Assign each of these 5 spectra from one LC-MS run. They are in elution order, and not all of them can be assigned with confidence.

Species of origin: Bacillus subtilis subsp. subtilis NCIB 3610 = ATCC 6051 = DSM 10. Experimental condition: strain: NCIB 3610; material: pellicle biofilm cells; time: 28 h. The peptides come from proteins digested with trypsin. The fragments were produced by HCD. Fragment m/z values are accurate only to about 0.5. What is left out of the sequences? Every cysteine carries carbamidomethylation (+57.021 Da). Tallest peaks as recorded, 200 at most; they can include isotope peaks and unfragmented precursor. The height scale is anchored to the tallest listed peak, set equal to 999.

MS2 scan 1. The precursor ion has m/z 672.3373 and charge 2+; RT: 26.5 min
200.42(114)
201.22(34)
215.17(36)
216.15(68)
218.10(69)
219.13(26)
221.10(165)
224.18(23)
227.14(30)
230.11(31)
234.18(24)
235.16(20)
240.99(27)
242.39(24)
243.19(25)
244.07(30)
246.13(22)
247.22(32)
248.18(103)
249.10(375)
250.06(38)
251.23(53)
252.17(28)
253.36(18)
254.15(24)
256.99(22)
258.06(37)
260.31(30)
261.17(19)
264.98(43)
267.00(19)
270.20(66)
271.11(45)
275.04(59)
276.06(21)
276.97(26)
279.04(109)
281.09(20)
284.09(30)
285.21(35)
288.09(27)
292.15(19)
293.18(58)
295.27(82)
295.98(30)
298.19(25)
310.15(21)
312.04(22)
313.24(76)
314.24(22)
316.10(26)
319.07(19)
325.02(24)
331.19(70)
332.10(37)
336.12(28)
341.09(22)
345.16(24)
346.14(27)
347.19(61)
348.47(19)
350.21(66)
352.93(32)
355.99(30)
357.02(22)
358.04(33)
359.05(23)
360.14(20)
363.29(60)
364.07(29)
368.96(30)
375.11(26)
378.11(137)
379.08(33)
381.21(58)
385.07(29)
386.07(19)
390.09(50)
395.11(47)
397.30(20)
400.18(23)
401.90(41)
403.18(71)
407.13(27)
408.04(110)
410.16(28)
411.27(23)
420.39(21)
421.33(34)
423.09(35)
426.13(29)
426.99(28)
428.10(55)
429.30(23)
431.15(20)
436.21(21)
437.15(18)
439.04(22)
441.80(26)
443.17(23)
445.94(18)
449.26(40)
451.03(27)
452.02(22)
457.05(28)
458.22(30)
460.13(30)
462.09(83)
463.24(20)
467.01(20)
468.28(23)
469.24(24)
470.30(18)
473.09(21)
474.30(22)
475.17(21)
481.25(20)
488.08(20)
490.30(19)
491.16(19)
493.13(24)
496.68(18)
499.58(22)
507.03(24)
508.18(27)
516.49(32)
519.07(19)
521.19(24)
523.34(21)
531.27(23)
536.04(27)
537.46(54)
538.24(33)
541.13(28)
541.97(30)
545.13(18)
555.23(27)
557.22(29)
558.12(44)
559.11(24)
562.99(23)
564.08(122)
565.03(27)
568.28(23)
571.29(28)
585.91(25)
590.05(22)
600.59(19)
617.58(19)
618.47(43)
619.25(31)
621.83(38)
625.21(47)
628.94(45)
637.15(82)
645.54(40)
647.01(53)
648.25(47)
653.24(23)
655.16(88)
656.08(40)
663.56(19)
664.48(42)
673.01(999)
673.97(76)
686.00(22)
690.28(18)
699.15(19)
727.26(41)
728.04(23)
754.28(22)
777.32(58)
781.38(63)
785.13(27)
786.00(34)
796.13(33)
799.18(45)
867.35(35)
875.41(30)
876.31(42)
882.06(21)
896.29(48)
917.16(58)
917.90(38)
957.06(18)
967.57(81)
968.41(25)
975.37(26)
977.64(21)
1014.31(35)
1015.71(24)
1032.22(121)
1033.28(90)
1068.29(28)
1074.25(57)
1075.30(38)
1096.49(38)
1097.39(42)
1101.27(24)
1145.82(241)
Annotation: -
Candidates: unknown
Precursor neutral mass: 1342.660 Da

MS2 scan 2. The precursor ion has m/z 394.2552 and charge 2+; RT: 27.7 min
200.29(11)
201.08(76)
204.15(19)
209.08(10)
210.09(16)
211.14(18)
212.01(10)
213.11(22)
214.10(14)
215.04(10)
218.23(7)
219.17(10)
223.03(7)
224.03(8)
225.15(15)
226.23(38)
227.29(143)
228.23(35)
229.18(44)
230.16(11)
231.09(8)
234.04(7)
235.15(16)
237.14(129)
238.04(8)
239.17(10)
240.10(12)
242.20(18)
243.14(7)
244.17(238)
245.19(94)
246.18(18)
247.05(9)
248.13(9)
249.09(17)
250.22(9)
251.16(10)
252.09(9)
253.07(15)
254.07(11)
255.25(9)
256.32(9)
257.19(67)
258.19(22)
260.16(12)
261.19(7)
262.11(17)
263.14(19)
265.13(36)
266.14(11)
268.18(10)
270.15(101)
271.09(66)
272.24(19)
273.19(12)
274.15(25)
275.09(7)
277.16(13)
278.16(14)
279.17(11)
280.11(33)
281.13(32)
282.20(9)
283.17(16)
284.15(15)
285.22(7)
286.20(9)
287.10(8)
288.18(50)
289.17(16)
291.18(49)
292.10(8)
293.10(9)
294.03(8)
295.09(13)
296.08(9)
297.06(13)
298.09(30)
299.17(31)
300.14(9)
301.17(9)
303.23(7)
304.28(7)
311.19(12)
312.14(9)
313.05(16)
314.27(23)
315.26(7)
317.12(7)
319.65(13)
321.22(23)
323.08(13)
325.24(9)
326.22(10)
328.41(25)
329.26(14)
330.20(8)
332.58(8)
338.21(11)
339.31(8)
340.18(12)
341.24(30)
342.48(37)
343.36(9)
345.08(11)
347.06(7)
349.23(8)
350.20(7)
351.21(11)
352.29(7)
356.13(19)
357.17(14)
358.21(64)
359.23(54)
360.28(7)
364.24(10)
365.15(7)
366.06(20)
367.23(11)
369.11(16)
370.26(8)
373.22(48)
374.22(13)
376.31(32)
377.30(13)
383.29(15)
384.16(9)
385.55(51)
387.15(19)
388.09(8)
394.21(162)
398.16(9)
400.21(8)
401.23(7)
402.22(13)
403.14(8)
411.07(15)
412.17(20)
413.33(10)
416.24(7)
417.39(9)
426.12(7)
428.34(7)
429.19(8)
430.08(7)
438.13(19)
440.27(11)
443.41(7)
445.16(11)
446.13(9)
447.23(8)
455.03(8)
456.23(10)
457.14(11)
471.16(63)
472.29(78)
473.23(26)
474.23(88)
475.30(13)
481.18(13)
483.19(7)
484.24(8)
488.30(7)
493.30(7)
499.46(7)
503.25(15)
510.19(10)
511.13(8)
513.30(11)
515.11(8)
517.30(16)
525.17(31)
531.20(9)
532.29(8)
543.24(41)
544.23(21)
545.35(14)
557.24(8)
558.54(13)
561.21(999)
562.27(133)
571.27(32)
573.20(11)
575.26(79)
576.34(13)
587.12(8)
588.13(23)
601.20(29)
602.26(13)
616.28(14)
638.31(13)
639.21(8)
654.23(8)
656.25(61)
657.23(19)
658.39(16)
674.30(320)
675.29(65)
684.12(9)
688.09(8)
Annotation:
ion	m/z
y2	274.15
y3	373.22
y4	474.23
y5	561.21
y6	674.30
b2	227.29
b3	314.27
y5-H2O	543.24
y3 isotope	374.22
y4 isotope	475.30
y5 isotope	562.27
y6 isotope	675.29
Candidates:
- ILSTVVR [0.75]
- another sequence or form [0.25]
Precursor neutral mass: 786.496 Da

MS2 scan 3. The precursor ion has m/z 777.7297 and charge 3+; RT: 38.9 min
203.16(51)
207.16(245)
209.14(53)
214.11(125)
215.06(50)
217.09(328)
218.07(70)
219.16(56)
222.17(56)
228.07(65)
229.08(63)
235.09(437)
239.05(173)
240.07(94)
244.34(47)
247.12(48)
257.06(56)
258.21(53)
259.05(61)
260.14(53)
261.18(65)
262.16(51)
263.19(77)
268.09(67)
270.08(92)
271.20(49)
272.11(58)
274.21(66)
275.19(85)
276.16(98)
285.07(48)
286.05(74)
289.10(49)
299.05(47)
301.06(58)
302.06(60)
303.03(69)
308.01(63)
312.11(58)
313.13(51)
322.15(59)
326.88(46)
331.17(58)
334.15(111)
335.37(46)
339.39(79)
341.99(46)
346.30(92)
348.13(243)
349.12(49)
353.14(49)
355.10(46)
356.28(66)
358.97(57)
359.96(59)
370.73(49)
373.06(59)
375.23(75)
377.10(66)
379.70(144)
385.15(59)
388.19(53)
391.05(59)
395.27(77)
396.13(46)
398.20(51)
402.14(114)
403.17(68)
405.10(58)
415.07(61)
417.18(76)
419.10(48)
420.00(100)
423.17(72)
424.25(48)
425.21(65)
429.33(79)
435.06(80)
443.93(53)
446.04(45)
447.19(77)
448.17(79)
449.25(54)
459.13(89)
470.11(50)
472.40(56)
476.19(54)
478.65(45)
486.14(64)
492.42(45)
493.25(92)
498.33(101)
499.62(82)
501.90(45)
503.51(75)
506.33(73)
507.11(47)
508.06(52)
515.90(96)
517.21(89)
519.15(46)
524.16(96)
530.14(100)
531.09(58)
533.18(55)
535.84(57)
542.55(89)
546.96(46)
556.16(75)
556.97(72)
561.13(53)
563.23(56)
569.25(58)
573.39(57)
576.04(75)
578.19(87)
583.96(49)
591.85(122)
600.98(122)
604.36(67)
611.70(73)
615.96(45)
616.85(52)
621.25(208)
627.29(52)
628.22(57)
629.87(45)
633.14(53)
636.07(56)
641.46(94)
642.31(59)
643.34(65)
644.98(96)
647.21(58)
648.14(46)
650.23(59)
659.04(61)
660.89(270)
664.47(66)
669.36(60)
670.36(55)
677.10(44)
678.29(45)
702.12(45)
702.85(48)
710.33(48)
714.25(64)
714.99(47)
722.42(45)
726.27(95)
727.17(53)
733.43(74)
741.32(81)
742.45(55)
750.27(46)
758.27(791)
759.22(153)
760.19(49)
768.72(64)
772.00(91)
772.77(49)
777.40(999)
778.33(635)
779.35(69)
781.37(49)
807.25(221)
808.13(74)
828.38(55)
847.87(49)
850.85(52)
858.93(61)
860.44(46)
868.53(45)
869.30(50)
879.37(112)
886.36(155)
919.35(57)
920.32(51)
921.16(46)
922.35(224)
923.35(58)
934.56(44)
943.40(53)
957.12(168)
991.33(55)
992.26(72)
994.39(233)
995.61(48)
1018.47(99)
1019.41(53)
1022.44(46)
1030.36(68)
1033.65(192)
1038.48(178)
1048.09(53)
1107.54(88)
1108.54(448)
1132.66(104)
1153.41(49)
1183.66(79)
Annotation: -
Candidates: no reliable match
Precursor neutral mass: 2330.167 Da

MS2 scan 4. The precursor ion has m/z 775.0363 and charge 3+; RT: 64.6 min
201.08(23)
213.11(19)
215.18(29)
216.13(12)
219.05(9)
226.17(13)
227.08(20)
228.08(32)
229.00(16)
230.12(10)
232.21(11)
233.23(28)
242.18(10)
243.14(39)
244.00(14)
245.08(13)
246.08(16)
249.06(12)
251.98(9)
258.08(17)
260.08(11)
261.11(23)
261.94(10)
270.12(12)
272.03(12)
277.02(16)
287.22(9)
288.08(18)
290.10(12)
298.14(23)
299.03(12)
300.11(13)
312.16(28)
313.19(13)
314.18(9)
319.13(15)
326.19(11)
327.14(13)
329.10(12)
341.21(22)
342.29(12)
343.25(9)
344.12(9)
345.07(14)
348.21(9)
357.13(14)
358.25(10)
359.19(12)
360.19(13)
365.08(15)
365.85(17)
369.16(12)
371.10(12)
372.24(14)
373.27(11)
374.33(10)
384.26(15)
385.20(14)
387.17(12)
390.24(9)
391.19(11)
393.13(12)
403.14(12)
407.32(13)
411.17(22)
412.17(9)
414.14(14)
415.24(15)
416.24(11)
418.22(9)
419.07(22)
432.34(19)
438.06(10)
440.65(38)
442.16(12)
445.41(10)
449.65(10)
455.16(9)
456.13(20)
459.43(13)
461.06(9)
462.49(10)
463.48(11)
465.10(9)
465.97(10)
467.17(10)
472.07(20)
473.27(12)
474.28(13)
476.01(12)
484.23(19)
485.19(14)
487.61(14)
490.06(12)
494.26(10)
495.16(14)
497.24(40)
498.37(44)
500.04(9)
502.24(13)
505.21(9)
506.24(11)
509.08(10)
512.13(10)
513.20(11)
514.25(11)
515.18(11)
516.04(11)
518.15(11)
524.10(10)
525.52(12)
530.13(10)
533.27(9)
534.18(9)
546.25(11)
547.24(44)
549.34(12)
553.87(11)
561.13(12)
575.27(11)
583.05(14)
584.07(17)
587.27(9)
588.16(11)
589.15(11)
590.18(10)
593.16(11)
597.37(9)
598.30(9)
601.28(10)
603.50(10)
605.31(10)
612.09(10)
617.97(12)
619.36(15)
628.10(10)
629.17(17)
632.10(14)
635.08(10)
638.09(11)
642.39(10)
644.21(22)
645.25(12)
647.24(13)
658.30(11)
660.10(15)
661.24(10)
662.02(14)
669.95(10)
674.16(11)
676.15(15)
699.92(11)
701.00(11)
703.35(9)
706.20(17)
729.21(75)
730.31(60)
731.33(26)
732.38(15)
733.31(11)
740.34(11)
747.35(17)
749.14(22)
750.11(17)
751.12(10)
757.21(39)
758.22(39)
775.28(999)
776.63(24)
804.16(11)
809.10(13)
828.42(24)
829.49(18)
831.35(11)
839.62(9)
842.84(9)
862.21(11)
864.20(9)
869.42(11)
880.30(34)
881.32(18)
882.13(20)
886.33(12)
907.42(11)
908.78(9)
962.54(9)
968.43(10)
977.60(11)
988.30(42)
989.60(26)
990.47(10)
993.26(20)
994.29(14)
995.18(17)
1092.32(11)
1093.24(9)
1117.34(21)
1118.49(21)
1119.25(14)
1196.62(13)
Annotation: -
Candidates: no confident match
Precursor neutral mass: 2322.087 Da

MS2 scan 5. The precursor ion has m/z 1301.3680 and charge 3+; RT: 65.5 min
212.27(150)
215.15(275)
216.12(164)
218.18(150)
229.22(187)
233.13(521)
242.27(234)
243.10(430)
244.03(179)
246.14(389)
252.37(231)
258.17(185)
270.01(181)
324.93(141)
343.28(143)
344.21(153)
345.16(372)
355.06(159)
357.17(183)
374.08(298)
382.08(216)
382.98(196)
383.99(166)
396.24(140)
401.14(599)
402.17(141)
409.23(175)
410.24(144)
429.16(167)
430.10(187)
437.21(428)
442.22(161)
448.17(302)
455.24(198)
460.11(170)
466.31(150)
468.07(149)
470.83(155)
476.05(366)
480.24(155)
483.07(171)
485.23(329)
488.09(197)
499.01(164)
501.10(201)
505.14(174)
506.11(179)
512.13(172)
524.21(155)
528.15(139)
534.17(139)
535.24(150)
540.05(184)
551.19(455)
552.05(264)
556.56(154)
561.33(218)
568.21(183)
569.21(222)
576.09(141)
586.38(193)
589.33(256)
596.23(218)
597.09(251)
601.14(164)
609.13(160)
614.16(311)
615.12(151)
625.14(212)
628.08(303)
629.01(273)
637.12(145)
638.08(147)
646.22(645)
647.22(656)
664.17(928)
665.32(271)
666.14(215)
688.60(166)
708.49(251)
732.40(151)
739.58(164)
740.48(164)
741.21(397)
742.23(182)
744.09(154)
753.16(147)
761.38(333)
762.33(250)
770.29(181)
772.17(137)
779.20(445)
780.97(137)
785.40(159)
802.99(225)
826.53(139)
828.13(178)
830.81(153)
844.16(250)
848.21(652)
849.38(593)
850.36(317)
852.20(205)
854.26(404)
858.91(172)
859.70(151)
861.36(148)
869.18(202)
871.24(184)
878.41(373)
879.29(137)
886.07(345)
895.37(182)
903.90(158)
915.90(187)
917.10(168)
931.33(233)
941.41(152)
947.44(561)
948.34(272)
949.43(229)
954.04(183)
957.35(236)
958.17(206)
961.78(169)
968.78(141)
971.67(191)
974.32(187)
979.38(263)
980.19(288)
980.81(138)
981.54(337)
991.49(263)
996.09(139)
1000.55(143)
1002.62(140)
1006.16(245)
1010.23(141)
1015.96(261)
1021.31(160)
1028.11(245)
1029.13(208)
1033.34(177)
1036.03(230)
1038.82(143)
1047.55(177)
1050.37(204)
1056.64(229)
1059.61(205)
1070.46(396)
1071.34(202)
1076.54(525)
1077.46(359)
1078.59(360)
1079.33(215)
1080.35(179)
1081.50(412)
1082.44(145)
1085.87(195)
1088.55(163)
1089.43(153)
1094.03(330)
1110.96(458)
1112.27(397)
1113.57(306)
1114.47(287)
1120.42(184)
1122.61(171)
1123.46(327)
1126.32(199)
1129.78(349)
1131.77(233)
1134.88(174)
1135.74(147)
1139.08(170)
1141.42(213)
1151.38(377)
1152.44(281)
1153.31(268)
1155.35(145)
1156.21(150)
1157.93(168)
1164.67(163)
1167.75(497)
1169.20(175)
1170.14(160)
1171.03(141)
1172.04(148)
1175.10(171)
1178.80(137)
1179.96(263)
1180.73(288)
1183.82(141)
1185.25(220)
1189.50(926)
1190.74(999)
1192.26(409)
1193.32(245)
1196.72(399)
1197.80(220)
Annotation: -
Candidates: no reliable match
Precursor neutral mass: 3901.082 Da